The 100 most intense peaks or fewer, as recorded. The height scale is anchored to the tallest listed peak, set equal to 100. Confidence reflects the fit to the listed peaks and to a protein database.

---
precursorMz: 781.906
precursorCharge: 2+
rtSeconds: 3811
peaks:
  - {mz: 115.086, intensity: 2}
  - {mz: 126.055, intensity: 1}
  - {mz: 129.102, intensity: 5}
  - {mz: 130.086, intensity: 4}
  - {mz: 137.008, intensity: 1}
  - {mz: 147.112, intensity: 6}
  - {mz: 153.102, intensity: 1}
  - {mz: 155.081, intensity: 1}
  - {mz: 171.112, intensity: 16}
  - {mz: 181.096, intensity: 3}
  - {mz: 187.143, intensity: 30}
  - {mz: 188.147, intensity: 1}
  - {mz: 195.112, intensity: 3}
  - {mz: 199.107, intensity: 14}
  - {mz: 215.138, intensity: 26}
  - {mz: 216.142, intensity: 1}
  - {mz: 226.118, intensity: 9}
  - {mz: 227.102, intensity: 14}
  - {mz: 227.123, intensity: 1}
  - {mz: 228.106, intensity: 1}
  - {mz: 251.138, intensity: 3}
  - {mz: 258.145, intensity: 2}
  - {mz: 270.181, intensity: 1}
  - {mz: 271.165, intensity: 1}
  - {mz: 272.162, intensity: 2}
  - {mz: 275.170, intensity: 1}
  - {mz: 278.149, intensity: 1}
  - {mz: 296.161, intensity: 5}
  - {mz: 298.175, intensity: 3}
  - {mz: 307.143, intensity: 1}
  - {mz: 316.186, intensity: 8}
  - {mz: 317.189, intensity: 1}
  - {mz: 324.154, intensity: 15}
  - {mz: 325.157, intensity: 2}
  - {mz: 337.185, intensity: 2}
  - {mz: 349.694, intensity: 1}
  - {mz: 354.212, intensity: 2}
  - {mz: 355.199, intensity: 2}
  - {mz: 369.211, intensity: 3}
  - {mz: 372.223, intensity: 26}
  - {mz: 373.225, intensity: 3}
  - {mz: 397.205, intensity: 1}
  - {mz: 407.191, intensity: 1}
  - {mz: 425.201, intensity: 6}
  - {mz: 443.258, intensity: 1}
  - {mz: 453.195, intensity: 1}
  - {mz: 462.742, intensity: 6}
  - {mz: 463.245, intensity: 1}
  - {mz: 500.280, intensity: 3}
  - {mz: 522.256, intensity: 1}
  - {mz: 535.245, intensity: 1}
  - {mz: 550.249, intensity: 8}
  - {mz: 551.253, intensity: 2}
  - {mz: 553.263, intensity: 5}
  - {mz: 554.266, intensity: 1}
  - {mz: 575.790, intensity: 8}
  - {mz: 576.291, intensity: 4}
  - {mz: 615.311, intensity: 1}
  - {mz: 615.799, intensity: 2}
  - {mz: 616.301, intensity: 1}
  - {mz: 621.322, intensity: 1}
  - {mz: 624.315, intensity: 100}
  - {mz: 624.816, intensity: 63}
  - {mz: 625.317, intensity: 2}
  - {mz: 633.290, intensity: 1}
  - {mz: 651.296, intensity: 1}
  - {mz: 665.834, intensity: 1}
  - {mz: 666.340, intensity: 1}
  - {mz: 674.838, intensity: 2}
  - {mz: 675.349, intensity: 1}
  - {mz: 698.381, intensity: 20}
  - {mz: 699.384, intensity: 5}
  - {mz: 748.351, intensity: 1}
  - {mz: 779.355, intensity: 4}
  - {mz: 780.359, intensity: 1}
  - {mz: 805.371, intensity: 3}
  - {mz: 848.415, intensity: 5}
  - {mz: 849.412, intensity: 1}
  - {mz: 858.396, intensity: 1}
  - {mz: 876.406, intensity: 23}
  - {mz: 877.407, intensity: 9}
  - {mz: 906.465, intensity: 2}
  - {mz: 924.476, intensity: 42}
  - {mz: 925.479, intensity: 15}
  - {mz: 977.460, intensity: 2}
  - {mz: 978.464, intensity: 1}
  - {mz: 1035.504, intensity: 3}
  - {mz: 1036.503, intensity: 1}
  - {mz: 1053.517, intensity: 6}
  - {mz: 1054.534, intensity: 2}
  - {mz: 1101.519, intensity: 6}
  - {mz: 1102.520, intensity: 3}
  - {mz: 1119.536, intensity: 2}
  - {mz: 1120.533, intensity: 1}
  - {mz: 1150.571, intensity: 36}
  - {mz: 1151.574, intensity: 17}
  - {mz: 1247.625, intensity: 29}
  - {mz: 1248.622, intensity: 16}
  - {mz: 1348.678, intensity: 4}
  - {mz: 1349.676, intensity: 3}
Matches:
* TITPPEPEPTGAPQK: near certain
Modified residues: none
Chemical formula: C69H111N17O24
Explained intensity: 88%
Bonds covered: 11 of 14
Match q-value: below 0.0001
Peak annotations: 129.102 y1-H2O, 130.086 y1-NH3, 147.112 y1, 171.112 int(TP-CO), 181.096 int(TP-H2O), 187.143 a2, 188.147 a2 isotope, 195.112 int(PP), 199.107 int(TP), 215.138 b2, 216.142 b2 isotope, 226.118 int(PQ), 227.102 int(PE), 227.123 int(PQ) isotope, 228.106 int(PE) isotope, 258.145 y2-NH3, 275.170 y2, 278.149 int(TPP-H2O), 296.161 int(TPP), 298.175 b3-H2O, 316.186 b3, 317.189 b3 isotope, 324.154 int(PPE), 325.157 int(PPE) isotope, 349.694 y7++, 354.212 y3-H2O, 355.199 y3-NH3, 372.223 y3, 373.225 y3 isotope, 425.201 int(TPPE), 443.258 y4, 453.195 int(PEPE), 462.742 y9++, 463.245 y9++ isotope, 500.280 y5, 550.249 int(PPEPE), 551.253 int(PPEPE) isotope, 553.263 int(PEPTGA), 554.266 int(PEPTGA) isotope, 575.790 y11++, 576.291 y11++ isotope, 615.311 y12-H2O++, 615.799 y12-NH3++, 616.301 y12-NH3++ isotope, 621.322 b6-H2O, 624.315 y12++, 624.816 y12++ isotope, 625.317 y12++ 2nd isotope, 651.296 int(PEPEPT), 665.834 y13-H2O++, 666.340 y13-H2O++ isotope, 674.838 y13++, 698.381 y7, 699.384 y7 isotope, 906.465 y9-H2O, 924.476 y9, 925.479 y9 isotope, 1035.504 y10-H2O, 1036.503 y10-H2O isotope, 1053.517 y10, 1150.571 y11, 1151.574 y11 isotope, 1247.625 y12, 1248.622 y12 isotope, 1348.678 y13, 1349.676 y13 isotope

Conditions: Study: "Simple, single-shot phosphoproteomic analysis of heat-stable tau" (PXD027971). Organisms in this study: Macaca mulatta and Rattus norvegicus. Sample conditions: material: dorsolateral prefrontal cortex; time: 15.5 years of age; age group: young; extract: heat-stable fraction, total lysate (unenriched). Digestion of the proteins employed trypsin. The instrument in this experiment was Q Exactive.